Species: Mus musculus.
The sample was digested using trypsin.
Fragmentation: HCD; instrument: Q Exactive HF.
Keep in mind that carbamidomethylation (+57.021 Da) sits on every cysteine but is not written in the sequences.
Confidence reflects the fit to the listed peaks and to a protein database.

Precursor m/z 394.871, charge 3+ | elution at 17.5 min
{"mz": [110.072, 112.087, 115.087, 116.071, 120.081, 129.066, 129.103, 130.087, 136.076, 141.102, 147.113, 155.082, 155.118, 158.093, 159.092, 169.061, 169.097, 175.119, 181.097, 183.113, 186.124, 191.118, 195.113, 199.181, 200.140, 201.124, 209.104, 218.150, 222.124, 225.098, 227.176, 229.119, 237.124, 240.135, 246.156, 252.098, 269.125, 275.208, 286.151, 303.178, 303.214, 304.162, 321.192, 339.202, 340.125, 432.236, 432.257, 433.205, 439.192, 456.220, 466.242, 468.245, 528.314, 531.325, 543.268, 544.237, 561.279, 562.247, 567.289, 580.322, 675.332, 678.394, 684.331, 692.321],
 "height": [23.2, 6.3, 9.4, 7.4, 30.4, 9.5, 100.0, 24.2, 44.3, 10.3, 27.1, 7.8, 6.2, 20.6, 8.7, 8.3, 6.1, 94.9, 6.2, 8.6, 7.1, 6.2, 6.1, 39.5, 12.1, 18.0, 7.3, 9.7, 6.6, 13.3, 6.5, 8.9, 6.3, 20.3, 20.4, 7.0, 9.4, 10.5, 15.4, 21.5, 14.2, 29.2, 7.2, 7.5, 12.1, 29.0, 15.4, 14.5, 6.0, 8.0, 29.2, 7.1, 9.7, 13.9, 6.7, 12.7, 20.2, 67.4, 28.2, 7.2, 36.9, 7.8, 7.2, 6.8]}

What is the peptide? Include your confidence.
- QKVEMTYQR, probability 98%

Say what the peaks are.
112.087  imm R-NH3
120.081  b2-H2O++
136.076  imm Y
158.093  y1-NH3+
175.119  y1+
240.135  b2-NH3+
286.151  y2-NH3+
303.178  y2+
339.202  b3-NH3+
466.242  y3+
468.245  b4-NH3+
567.289  y4+